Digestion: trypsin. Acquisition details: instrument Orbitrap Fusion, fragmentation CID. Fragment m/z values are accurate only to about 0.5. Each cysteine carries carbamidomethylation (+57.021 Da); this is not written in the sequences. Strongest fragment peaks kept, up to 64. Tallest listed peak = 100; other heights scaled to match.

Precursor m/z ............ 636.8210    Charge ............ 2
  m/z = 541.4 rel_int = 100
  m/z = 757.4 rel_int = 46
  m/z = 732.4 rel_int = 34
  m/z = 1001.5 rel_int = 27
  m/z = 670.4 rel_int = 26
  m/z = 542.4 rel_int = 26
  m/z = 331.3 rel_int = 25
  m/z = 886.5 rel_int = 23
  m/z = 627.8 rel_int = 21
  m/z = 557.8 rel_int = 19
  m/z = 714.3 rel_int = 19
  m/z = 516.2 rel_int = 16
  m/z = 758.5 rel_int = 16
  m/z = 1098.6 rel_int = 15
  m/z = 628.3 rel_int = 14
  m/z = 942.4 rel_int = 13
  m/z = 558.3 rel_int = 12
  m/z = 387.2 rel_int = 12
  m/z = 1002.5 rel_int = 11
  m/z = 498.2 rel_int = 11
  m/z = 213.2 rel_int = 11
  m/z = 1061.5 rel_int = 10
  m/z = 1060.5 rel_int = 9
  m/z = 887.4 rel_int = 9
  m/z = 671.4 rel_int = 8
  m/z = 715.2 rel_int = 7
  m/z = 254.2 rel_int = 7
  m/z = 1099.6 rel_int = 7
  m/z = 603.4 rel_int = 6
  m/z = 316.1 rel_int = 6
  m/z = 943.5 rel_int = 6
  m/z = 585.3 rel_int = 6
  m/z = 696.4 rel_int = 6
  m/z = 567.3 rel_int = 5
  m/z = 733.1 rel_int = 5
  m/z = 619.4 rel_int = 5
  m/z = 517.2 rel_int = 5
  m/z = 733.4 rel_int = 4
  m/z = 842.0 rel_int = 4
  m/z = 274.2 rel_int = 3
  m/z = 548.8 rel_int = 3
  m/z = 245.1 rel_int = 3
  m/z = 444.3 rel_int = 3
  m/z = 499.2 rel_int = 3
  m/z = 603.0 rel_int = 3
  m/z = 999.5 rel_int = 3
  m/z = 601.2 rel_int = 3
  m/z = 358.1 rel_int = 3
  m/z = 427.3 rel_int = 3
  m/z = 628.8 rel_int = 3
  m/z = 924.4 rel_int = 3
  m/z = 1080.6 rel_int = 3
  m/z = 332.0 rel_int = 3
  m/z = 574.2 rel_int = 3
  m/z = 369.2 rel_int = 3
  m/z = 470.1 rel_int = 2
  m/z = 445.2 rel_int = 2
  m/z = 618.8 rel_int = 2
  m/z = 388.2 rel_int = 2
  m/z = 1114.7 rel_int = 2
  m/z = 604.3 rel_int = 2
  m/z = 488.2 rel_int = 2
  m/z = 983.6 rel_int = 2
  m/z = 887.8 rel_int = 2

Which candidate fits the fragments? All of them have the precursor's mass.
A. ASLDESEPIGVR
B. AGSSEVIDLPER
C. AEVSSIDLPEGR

A fits best. The matched b and y ions number 18 for A, 3 for B and 4 for C.

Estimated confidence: 99%
Peak labels:
- 274.2: y2
- 331.3: y3
- 444.3: y4
- 541.4: y5
- 670.4: y6
- 757.4: y7
- 886.5: y8
- 1001.5: y9
- 1114.7: y10
- 557.8: y10^2+
- 387.2: b4
- 516.2: b5
- 603.4: b6
- 732.4: b7
- 942.4: b9
- 999.5: b10
- 1098.6: b11
- 427.3: y4-NH3
- 983.6: y9-H2O
- 254.2: b3-H2O
- 369.2: b4-H2O
- 498.2: b5-H2O
- 585.3: b6-H2O
- 714.3: b7-H2O
- 924.4: b9-H2O
- 1080.6: b11-H2O
- 488.2: a5
- 627.8: prec-H2O^2+
- 388.2: b4 isotope
- 499.2: b5-H2O isotope
- 517.2: b5 isotope
- 542.4: y5 isotope
- 604.3: b6 isotope
- 671.4: y6 isotope
- 715.2: b7-H2O isotope
- 758.5: y7 isotope
- 887.4: y8 isotope
- 943.5: b9 isotope
- 1002.5: y9 isotope
- 1099.6: b11 isotope